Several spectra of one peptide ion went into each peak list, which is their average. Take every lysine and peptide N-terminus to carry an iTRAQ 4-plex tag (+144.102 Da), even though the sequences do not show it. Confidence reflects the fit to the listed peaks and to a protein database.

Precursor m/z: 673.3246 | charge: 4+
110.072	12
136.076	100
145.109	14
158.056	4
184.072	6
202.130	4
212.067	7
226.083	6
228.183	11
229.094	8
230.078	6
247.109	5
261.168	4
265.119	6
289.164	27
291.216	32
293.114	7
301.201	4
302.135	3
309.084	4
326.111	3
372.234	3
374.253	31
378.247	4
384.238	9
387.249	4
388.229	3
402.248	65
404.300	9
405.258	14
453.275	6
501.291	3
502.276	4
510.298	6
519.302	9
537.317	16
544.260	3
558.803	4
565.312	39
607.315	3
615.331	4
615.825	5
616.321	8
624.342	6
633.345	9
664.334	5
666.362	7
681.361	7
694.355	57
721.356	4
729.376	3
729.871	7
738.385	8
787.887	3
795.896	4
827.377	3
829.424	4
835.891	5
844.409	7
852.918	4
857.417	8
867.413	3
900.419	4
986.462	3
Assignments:
291.216  y_1 +K
405.258  y_2 +N
519.302  y_3 +N
633.345  y_4 +N
453.275  y_5++ +K
510.298  y_6++ +N
624.342  y_8++ +NN
681.361  y_9++ +N
738.385  y_10++ +N
795.896  y_11++ +D
852.918  y_12++ +N
202.130  b_1 +G
289.164  b_2 +S
402.248  b_3 +I
565.312  b_4 +Y
694.355  b_5 +E
857.417  b_6 +Y
986.462  b_7 +E
387.249  y_2-H2O
388.229  y_2-NH3
501.291  y_3-H2O
502.276  y_3-NH3
615.331  y_4-H2O
616.321  y_4-NH3
558.803  y_7-NH3++
615.825  y_8-NH3++
729.871  y_10-NH3++
844.409  y_12-NH3++
384.238  b_3-H2O
261.168  a_2
374.253  a_3
537.317  a_4
666.362  a_5
829.424  a_6
229.094  internal-NN
230.078  internal-ND
265.119  internal-YE-CO
293.114  internal-YE
136.076  imm(Y)
145.109  cleaved tag
Sequences that fit:
#1 GSIYEYENDNNNNNKNNNK	secure
Formula: C103[13C]9H172N33[15N]3O41
Calculated mass: 2689.2694 Da
Matched intensity: 83%
Bonds covered: 17 of 18

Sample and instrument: organism=Plasmodium falciparum. Fragmentation = HCD.